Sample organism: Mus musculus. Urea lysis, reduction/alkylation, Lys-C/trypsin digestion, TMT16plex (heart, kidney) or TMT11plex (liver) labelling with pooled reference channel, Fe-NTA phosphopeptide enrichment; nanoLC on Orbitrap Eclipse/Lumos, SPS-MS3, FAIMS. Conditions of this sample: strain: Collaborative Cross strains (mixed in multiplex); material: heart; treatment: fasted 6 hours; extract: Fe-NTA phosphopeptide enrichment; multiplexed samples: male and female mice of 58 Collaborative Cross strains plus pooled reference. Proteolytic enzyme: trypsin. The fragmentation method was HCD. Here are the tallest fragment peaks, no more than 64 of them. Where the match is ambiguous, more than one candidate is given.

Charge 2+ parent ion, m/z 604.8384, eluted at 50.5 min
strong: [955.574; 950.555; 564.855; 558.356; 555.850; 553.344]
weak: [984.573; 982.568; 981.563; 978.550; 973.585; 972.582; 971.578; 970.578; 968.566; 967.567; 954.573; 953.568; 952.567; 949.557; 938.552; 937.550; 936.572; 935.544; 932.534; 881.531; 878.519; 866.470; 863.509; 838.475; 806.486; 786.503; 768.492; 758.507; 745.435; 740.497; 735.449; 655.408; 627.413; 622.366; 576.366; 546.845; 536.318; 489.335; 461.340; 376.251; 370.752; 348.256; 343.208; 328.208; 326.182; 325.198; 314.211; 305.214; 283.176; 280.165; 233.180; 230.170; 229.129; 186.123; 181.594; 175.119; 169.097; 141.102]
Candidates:
- [TMTpro]-ALS[Phospho]PLPAR (99%)
Mods: a TMTpro tag on the N-terminus and phosphorylation on S3 | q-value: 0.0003 | Protein: Pleckstrin homology-like domain family B member 1 (Phldb1, Q6PDH0) | Order not fixed by the main ion series: P4-L5, P6-A7
Explained peaks: y1 175.119, y3 343.208, y5 553.344, b1 376.251, b2 489.335, b5 866.470, y2-NH3 229.129, y3-H2O 325.198, y3-NH3 326.182, y5-NH3 536.318, y6-H3PO4 622.366, y7-H3PO4 735.449, b3-H3PO4 558.356, b4-H3PO4 655.408, b5-H3PO4 768.492, a1 348.256, a2 461.340, a5 838.475, precursor-H3PO4^2 555.850, internal-PA-CO 141.102, internal-PA 169.097, cleaved tag 305.214